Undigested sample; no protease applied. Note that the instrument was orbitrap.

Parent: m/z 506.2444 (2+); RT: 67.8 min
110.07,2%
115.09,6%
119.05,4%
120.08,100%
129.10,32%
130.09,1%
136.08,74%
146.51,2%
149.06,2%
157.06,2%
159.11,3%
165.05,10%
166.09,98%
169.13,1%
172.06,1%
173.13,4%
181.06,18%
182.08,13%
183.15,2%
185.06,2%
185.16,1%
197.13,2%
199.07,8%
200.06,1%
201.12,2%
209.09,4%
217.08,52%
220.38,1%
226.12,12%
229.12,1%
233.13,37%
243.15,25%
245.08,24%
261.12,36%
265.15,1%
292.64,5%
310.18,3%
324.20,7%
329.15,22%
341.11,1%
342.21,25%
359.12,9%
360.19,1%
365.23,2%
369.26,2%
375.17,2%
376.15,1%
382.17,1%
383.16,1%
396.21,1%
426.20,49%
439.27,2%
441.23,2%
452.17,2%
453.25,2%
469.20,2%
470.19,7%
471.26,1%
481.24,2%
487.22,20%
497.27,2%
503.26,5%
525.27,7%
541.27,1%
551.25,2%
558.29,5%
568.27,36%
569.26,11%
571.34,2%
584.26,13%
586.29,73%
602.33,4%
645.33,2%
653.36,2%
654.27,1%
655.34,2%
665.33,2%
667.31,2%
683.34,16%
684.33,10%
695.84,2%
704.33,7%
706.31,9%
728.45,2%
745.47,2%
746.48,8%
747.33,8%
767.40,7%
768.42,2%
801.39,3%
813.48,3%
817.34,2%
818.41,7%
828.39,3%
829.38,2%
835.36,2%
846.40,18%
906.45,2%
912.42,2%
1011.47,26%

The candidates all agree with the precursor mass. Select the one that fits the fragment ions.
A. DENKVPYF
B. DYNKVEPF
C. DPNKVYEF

Pick A, DENKVPYF. The b and y ion matches total 12 for A, 4 for B and 2 for C.

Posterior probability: 99%
Peak identities: 120.08 immonium F, 136.08 immonium Y, 166.09 y1, 169.13 int(VP-CO), 197.13 int(VP), 217.08 a2, 233.13 int(PY-CO), 243.15 int(NK), 245.08 b2, 261.12 int(PY), 329.15 y2, 341.11 b3-H2O, 342.21 int(NKV), 359.12 b3, 360.19 int(VPY), 426.20 y3, 469.20 b4-H2O, 470.19 b4-NH3, 471.26 int(ENKV), 487.22 b4, 525.27 y4, 558.29 a5, 568.27 b5-H2O, 569.26 b5-NH3, 586.29 b5, 653.36 y5, 655.34 a6, 665.33 b6-H2O, 683.34 b6, 767.40 y6, 818.41 a7, 828.39 b7-H2O, 829.38 b7-NH3, 846.40 b7, 1011.47 precursor